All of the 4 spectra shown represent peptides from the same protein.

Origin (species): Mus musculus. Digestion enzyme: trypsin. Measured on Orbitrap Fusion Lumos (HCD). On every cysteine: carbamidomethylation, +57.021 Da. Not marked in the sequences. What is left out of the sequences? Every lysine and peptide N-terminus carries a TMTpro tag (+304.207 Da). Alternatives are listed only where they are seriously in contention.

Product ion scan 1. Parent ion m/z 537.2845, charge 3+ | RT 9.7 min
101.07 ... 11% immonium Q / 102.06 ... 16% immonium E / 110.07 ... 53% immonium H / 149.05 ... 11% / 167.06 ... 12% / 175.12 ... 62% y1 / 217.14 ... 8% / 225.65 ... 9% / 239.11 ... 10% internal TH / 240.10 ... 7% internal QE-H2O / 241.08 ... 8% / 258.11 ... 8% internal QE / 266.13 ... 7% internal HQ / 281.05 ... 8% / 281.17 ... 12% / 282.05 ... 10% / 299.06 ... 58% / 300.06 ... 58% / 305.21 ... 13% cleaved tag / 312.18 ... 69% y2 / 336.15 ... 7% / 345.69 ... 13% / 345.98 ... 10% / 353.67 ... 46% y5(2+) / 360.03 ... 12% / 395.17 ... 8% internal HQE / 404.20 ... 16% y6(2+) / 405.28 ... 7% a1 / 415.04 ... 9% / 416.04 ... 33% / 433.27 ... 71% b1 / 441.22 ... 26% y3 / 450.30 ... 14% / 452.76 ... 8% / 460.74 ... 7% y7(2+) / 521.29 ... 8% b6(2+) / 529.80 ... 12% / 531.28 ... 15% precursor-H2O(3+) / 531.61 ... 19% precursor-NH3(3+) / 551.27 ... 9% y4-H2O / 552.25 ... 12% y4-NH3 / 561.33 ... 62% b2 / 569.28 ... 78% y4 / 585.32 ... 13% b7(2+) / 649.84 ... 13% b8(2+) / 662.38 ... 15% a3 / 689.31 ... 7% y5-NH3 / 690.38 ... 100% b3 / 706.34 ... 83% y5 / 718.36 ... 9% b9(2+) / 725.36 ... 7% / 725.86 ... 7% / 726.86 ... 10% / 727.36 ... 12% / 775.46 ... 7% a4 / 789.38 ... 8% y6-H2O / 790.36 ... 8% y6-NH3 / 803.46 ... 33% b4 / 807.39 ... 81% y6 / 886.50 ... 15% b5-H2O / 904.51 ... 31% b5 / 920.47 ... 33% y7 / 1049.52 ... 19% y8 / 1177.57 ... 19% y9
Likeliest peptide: QQELTHQEHR - 0.99

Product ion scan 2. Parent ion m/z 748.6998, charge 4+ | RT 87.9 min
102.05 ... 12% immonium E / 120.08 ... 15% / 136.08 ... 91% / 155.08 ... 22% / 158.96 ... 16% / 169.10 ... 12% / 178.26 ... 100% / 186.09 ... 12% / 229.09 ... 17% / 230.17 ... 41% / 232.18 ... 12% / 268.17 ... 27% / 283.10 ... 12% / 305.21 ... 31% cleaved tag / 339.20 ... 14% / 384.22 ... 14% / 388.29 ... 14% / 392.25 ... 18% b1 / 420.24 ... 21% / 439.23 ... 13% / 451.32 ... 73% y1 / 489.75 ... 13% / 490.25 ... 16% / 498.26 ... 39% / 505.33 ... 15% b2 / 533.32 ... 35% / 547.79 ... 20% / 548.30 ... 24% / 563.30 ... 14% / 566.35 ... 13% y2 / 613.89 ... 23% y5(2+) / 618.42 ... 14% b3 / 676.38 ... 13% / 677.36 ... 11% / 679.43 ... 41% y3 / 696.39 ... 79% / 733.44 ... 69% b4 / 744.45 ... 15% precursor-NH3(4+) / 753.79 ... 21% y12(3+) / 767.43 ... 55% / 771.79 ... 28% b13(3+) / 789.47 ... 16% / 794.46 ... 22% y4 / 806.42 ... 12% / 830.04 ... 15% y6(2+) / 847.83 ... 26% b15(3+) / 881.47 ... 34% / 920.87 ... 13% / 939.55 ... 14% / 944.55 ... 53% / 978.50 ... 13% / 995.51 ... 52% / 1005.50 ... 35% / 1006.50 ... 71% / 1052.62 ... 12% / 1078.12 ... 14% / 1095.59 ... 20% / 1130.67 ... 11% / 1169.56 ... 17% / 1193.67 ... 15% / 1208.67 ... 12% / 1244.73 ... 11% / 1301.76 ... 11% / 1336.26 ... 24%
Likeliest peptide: SLLDASEEAIKKDLDK - 0.99

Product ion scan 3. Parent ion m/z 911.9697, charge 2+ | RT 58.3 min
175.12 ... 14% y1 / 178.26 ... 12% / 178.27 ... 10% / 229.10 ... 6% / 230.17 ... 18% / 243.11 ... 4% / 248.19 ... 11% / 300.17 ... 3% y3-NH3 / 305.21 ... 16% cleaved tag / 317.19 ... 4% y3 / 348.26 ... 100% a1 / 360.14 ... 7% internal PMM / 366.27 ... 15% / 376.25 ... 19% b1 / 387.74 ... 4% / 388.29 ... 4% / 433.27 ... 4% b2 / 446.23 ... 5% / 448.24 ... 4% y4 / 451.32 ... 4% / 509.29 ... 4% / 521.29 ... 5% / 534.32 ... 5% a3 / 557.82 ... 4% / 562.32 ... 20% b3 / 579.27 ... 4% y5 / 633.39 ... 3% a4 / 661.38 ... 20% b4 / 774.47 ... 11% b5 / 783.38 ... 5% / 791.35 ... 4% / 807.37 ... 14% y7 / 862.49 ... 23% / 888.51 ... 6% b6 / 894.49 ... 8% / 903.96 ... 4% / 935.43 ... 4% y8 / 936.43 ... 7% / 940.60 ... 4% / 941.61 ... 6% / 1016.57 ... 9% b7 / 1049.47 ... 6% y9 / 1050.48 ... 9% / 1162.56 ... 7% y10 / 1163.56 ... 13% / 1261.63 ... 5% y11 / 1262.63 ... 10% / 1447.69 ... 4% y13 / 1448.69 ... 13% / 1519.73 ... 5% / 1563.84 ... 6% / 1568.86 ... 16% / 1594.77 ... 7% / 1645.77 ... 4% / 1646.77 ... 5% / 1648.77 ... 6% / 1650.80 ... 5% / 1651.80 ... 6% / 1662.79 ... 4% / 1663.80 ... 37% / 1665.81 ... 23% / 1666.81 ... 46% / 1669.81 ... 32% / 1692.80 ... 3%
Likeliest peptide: AGEVINQPMMMAAR - 0.99

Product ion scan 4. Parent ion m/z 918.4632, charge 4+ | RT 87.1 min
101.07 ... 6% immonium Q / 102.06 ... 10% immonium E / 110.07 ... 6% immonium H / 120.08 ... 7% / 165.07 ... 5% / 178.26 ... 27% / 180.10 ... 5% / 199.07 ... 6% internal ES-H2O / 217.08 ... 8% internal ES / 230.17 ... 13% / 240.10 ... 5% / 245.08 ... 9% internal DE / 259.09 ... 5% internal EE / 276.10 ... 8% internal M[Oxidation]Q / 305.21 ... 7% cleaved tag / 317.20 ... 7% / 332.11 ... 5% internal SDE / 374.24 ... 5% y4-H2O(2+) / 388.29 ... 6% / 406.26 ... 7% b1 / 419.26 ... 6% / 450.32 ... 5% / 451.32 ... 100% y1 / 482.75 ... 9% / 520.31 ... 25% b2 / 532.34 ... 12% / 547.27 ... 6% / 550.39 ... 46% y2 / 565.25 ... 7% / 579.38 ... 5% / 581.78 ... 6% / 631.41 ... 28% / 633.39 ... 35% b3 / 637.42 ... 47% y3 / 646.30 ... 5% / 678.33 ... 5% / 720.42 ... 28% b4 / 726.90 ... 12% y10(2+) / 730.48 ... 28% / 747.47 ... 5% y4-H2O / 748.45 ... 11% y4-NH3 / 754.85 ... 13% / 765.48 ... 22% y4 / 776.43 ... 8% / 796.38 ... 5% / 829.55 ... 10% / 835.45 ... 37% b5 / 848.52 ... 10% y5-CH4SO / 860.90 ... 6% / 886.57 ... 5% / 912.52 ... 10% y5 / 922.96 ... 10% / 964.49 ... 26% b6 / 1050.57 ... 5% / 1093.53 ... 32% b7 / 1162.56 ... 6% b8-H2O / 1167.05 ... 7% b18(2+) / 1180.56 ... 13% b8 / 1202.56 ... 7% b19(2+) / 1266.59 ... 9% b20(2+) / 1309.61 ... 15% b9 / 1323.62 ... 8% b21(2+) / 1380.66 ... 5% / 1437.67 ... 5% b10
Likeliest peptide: TNISDEESEQATEMLVHNAQNLM[Oxidation]QSVK - 0.99

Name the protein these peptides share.
Vinculin (Vcl, Q64727).

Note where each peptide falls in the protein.
QQELTHQEHR (179-188), SLLDASEEAIKKDLDK (721-736), AGEVINQPMMMAAR (890-903), TNISDEESEQATEMLVHNAQNLMQSVK (1009-1035).

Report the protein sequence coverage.
Coverage by residue: 67 of 1066 (6%).